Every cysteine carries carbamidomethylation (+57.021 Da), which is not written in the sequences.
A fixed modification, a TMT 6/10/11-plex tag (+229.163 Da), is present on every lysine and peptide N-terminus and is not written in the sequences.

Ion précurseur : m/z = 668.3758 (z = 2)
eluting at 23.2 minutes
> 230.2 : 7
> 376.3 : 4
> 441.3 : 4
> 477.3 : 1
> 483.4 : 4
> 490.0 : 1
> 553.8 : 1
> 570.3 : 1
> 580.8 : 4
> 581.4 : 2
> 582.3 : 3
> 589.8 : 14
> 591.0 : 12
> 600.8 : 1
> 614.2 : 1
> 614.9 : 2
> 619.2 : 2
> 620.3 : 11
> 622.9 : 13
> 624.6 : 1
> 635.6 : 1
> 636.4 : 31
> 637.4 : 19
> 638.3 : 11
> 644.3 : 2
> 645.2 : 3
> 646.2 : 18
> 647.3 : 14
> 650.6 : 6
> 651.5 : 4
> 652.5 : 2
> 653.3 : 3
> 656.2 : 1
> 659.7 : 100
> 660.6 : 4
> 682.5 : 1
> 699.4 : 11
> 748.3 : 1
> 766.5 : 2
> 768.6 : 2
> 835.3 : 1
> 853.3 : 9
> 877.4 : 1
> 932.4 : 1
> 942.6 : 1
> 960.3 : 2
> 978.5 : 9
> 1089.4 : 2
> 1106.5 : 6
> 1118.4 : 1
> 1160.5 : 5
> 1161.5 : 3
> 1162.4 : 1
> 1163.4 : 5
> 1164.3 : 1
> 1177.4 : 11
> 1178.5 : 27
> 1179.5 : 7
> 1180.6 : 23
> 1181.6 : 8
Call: PRSECTK
Confidence: secure, 98%
Elemental formula: C50[13C]8H100N14[15N]2O17S; Matched intensity: 32%; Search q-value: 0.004; Organism: Mus musculus; Precursor neutral mass: 1334.737 Da; Order not shown by the fragments: P1-R2, S3-E4, C5-T6
Annotated peaks:
| m/z | ion |
|---|---|
| 376.3 | y1 +K |
| 853.3 | y5 |
| 483.4 | b2 +PR |
| 699.4 | b4 +SE |
| 960.3 | b6 +CT |
| 619.2 | y3-H2O |
| 620.3 | y3-NH3 |
| 659.7 | p-H2O++ |

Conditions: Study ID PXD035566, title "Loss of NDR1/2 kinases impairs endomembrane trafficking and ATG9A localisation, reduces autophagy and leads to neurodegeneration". The sample material stems from Mus musculus. Conditions of this sample: strain: C57BL/6J background; material: hippocampus; time: postnatal day 20; extract: total proteome (phospho-enrichment flow-through), high-pH reversed-phase fraction; tmt mix: 5 control and 5 Ndr1/2 double knockout hippocampi; fraction: high-pH fraction 4. Digest: trypsin. Fragmentation by CID; spectra measured on Orbitrap Eclipse. Low-resolution MS/MS; allow 0.5 m/z on fragment masses.